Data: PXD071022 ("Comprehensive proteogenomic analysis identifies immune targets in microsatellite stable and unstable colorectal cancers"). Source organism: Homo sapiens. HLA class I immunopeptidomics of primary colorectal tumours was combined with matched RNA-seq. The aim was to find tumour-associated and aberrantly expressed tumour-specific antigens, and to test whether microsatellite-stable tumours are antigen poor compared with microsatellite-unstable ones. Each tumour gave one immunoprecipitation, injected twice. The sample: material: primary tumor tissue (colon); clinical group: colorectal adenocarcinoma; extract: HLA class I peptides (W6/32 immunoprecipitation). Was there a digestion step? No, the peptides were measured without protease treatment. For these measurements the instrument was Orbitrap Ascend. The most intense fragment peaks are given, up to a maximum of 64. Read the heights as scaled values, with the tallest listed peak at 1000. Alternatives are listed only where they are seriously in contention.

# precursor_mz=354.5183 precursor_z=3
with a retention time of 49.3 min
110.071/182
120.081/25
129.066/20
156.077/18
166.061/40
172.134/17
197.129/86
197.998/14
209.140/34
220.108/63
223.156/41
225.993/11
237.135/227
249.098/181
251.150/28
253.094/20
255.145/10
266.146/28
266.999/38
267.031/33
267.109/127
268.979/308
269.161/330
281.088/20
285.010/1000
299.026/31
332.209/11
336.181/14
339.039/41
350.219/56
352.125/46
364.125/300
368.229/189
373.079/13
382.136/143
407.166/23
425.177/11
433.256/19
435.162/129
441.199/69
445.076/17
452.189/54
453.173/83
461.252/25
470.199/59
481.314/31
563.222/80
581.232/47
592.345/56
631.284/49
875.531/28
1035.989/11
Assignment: EHDAQIVHI 0.99
Modifications: none
Formula: C46H72N14O15
Cleavages seen: 6 of 8
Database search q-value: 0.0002
Protein match: Roquin-2 (RC3H2, Q9HBD1)
Species: Homo sapiens
Order not fixed by the main ion series: E1-H2, H8-I9
Labelled peaks: imm(H) (110.071), int. VH-CO (209.140), int. VH (237.135), b2-H2O (249.098), y2-H2O (251.150), int. HD (253.094), b2 (267.109), y2 (269.161), y3-H2O (350.219), b3-H2O (364.125), y3 (368.229), b3 (382.136), a4 (425.177), b4-H2O (435.162), int. HDAQ (452.189), b4 (453.173), y4 (481.314), b5-H2O (563.222), b5 (581.232), y5-NH3 (592.345)